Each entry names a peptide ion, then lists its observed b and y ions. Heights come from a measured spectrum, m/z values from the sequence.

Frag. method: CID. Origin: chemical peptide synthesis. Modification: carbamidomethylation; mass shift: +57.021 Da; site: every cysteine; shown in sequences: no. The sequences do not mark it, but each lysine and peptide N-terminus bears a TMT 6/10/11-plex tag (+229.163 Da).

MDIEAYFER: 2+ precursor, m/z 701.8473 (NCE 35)
1228.58/0.39 = b8
1099.53/0.18 = b7
1042.48/0.28 = y8
952.46/0.46 = b6
927.46/0.87 = y7
814.37/0.17 = y6
789.40/0.48 = b5
718.36/0.54 = b4
685.33/0.69 = y5
614.29/0.10 = y4
589.32/0.17 = b3
476.24/1.00 = b2
451.23/0.05 = y3
361.21/0.14 = b1
304.16/0.01 = y2

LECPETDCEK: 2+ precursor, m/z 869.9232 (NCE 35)
1396.59/0.26 = y9
1363.57/0.15 = b9
1267.55/0.45 = y8
1234.53/0.02 = b8
1107.52/0.72 = y7
1074.50/0.85 = b7
1010.47/0.01 = y6
959.47/0.04 = b6
881.42/0.15 = y5
858.42/0.12 = b5
780.38/0.09 = y4
729.38/0.02 = b4
665.35/1.00 = y3
634.28/0.02 = y8²⁺
632.33/0.40 = b3
554.26/0.02 = y7²⁺
505.32/0.04 = y2
472.30/0.47 = b2
376.28/0.22 = y1
343.25/0.17 = b1

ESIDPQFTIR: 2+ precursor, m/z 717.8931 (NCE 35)
1260.67/0.01 = b9
1076.57/0.03 = y9
1046.54/0.01 = b7
899.47/0.02 = b6
876.46/0.02 = y7
761.43/1.00 = y6
674.36/0.97 = b4
559.33/0.02 = b3
446.24/0.02 = b2
359.21/0.03 = b1

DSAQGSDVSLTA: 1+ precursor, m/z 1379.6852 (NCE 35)
1290.64/0.22 = b11
1189.59/0.30 = b10
1076.51/0.35 = b9
1035.50/0.01 = y11
989.47/0.42 = b8
890.41/1.00 = b7
775.38/0.09 = b6
688.35/0.07 = b5
631.32/0.15 = b4
503.27/0.04 = b3
432.23/0.03 = b2

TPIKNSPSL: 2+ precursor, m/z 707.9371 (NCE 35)
1099.69/0.09 = b6
1084.66/1.00 = y8
1012.66/0.05 = b5
987.60/0.02 = y7
898.61/0.04 = b4
874.52/0.12 = y6
642.39/0.40 = b8²⁺
598.87/0.04 = b7²⁺
550.35/0.67 = b6²⁺
542.83/0.23 = y8²⁺
541.35/0.16 = b3
506.83/0.18 = b5²⁺
449.81/0.11 = b4²⁺
403.22/0.02 = y4
331.22/0.37 = b1
316.19/0.09 = y3

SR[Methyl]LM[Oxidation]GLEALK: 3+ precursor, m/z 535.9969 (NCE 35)
1230.71/0.02 = b9
1117.62/0.02 = b8
1046.59/0.04 = b7
1006.58/0.02 = y7
917.54/0.05 = b6
859.55/0.07 = y6
804.46/0.02 = b5
802.52/0.06 = y5
747.44/0.01 = b4
689.44/0.71 = y4
645.39/0.01 = y9²⁺
615.86/0.16 = b9²⁺
600.40/0.03 = b3
560.40/1.00 = y3
559.32/0.34 = b8²⁺
523.80/0.66 = b7²⁺
503.79/0.06 = y7²⁺
489.36/0.72 = y2
487.32/0.11 = b2
459.28/0.14 = b6²⁺
430.28/0.03 = y6²⁺
402.73/0.10 = b5²⁺
376.28/0.91 = y1
374.22/0.13 = b4²⁺
345.22/0.04 = y4²⁺
317.20/0.02 = b1
300.71/0.04 = b3²⁺
280.70/0.03 = y3²⁺
245.18/0.04 = y2²⁺
244.16/0.06 = b2²⁺
188.64/0.03 = y1²⁺

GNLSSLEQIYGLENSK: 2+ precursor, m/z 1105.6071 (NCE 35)
1924.02/0.03 = y15
1834.94/0.08 = b15
1809.98/0.03 = y14
1747.91/0.08 = b14
1696.90/0.16 = y13
1633.86/0.24 = b13
1609.86/0.17 = y12
1522.83/0.15 = y11
1504.82/0.22 = b12
1409.75/0.28 = y10
1391.74/0.23 = b11
1334.72/0.48 = b10
1280.70/0.44 = y9
1171.65/0.71 = b9
1152.65/0.34 = y8
1058.57/0.76 = b8
1039.56/1.00 = y7
962.51/0.04 = y15²⁺
930.51/0.58 = b7
876.50/0.79 = y6
848.95/0.22 = y13²⁺
819.48/0.13 = y5
801.47/0.26 = b6
706.39/0.33 = y4
705.38/0.01 = y10²⁺
688.38/0.23 = b5
601.35/0.19 = b4
577.35/0.35 = y3
514.32/0.12 = b3
463.31/0.12 = y2
401.23/0.11 = b2
376.28/0.13 = y1

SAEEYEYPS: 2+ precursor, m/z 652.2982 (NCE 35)
1101.49/1.00 = b7
938.43/0.29 = b6
809.39/0.04 = b5
517.28/0.01 = b3
366.17/0.12 = y3
203.10/0.26 = y2

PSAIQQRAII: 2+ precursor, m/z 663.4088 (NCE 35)
1081.63/0.02 = b8
999.59/0.09 = y9
912.56/0.08 = y8
854.49/0.11 = b6
841.53/0.12 = y7
728.44/0.14 = y6
726.43/0.27 = b5
600.38/0.09 = y5
598.38/1.00 = b4
597.86/0.55 = b9²⁺
541.32/0.37 = b8²⁺
505.80/0.35 = b7²⁺
485.29/0.20 = b3
472.32/0.05 = y4
456.78/0.01 = y8²⁺
414.26/0.10 = b2
245.19/0.02 = y2